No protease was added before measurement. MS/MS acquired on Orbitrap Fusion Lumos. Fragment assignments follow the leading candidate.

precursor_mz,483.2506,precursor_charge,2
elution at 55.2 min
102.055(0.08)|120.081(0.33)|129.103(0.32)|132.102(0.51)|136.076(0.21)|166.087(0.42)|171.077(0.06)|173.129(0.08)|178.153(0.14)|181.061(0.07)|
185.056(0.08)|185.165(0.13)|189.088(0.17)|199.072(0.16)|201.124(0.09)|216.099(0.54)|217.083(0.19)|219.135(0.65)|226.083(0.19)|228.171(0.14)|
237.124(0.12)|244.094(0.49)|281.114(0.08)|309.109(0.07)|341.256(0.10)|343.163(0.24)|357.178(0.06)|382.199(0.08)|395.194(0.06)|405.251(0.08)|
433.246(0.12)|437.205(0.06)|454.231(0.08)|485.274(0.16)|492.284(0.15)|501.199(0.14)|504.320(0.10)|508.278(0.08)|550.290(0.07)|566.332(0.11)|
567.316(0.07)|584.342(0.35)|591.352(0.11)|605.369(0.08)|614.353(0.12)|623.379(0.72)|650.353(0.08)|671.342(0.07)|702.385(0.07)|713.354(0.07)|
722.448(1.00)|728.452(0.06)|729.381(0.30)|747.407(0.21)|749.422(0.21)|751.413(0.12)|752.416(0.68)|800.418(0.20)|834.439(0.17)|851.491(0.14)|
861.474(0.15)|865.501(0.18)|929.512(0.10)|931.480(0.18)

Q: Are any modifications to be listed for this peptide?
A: Nope.

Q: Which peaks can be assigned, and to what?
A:
166.09,y1
237.12,y2
650.35,y6
749.42,y7
217.08,b2
614.35,b6
729.38,b7
800.42,b8
199.07,b2-18
189.09,a2
102.06,immonium E
120.08,immonium F

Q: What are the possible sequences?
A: SEVKGLDAF
Confidence: 99%
Probable second peptide in the scan: NEVKIYSL/2 at m/z 483.27, with y1 132.10, y2 219.14, b2 244.09, b3 343.16, y3 382.20, b5 584.34, y5 623.38, y6 722.45, b6 747.41, b7 834.44, y7 851.49